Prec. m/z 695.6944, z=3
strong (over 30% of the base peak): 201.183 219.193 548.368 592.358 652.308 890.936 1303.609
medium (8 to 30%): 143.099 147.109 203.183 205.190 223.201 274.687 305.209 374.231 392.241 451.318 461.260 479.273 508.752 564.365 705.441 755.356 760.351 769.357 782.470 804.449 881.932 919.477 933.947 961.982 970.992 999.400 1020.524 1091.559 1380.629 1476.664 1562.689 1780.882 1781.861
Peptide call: (+304.21)-SSLIC(+58.01)QATDFSPK(+304.21), carrying a sodium ion in place of a proton (+21.982 Da) at an undetermined site, probability 40%
Observed mass: 2084.061 Da
Fragment matches: 274.687 [y2^2], 305.209 [cleaved tag], 392.241 [b1], 451.318 [y1], 461.260 [b2-H2O], 479.273 [b2], 548.368 [y2], 564.365 [a3], 592.358 [b3], 705.441 [b4], 782.470 [y4], 919.477 [y5], 1020.524 [y6], 1091.559 [y7], 1303.609 [b9], 1380.629 [y9]

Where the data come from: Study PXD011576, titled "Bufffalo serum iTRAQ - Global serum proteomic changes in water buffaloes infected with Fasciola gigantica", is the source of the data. Sample: Bos taurus. Protease: trypsin. Peptides were fragmented with HCD and the spectra were recorded on LTQ Orbitrap.